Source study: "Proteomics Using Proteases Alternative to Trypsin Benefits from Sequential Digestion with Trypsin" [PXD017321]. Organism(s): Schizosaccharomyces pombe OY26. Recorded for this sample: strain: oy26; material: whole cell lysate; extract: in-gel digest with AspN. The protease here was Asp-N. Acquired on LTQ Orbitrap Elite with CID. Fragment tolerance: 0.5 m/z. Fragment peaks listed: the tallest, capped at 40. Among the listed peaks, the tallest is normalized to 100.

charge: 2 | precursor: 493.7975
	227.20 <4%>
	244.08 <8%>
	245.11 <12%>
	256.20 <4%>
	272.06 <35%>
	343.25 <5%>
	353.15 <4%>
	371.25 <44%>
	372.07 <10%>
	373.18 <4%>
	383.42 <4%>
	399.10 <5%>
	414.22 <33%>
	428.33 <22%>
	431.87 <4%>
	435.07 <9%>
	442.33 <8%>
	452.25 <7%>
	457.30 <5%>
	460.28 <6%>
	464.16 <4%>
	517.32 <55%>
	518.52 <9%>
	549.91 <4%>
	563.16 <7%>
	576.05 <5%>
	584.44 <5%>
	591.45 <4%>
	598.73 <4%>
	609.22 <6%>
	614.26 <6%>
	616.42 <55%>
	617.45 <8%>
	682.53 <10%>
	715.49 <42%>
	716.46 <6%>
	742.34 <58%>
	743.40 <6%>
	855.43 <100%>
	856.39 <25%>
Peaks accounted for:
245.11: y2 +II
460.28: y4 +SK
517.32: y5 +G
616.42: y6 +V
715.49: y7 +V
272.06: b3 +DGV
371.25: b4 +V
614.26: b7 +VGS
742.34: b8 +K
855.43: b9 +I
428.33: b9²⁺
227.20: y2-H2O
353.15: b4-H2O
452.25: b5-H2O
244.08: a3
343.25: a4
372.07: b4 M+1
518.52: y5 M+1
617.45: y6 M+1
716.46: y7 M+1
743.40: b8 M+1
856.39: b9 M+1
Putative IDs: {"DGVVVGSKII": "near certain"}
Molecular formula: C44H79N11O14; Error: -0.4 ppm; Protein's organism: Schizosaccharomyces pombe; Neutral mass: 985.580 Da; Residues the ladder does not order: D1-V3